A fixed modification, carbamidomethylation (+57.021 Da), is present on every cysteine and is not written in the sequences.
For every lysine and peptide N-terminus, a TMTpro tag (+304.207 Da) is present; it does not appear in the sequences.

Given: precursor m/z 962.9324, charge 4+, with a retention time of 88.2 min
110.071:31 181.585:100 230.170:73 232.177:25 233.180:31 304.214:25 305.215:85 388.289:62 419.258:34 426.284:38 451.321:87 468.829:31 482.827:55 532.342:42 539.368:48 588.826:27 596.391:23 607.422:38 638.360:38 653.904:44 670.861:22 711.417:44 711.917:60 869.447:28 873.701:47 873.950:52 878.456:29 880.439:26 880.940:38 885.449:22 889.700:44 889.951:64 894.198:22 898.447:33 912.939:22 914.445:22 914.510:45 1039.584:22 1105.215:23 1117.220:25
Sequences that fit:
  KNILNDDGSS(+79.97)DGNDT(+79.97)DVHS(+79.97)M(+15.99)FDRK [very low, 25%]
  KNILNDDGS(+79.97)S(+79.97)DGNDT(+79.97)DVHSM(+15.99)FDRK [very low, 20%]
  KNILNDDGS(+79.97)SDGNDT(+79.97)DVHS(+79.97)M(+15.99)FDRK [very low, 15%]
  KNILNDDGS(+79.97)S(+79.97)DGNDTDVHS(+79.97)M(+15.99)FDRK [very low, 15%]
The fragments leave the site open.
Measured neutral mass: 3847.700 Da
Annotation (top candidate): 110.071 = H immonium, 304.214 = y2++, 305.215 = cleaved tag, 426.284 = b2++, 451.321 = y1, 482.827 = b3++, 539.368 = b4++, 596.391 = b5++, 607.422 = y2, 653.904 = b6++, 711.417 = b7++, 711.917 = b7++ isotope

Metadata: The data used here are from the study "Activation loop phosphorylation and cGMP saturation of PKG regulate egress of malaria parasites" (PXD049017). Organism(s): Plasmodium falciparum 3D7. Conditions of this sample: strain: 3D7; material: schizonts; treatment: compound 2 for 2 h then washout for 15 min; extract: phosphopeptides (SMOAC TiO2 and Fe-NTA), high pH reversed-phase fraction; tmt mix: PKG-GFP control, pkg T695A and pkg T695E lines (rapamycin treated), 3 biological x 2 technical replicates; fraction: 4. The digest was prepared with trypsin. MS2 spectra: HCD, acquired on Orbitrap Eclipse.